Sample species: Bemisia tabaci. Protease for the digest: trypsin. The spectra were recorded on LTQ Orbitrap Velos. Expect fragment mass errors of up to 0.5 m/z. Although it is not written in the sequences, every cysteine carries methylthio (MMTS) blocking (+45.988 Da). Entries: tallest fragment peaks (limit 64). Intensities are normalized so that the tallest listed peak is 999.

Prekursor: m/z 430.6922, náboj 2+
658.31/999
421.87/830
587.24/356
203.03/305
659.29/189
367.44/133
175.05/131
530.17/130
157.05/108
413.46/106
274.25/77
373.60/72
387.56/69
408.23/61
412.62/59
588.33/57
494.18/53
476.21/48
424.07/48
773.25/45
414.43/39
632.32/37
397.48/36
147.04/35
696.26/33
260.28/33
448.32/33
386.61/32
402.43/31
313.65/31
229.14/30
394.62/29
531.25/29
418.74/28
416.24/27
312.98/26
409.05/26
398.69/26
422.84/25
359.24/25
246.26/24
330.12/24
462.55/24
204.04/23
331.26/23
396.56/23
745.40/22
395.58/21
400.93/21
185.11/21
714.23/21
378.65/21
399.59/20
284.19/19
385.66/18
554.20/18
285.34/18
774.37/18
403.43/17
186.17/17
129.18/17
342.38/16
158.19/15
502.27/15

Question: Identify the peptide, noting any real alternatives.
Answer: {"SDAGYGYK": 0.99}

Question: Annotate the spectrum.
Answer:
  147.04 y1
  530.17 y4
  587.24 y5
  658.31 y6
  773.25 y7
  203.03 b2
  494.18 b5
  714.23 b7
  185.11 b2-H2O
  476.21 b5-H2O
  696.26 b7-H2O
  175.05 a2
  421.87 prec-H2O 2+
  531.25 y4 iso1
  588.33 y5 iso1
  659.29 y6 iso1
  774.37 y7 iso1

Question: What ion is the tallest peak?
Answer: It is y6 at m/z 658.31: the last 6 residues (AGYGYK), charge 1+.

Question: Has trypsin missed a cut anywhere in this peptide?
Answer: No missed sites.

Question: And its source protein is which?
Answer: Vitellogenin (V9HZ14), residues 1957 to 1964 (not unique: other genes encoding it, 3).

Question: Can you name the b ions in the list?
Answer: b2, b5 and b7.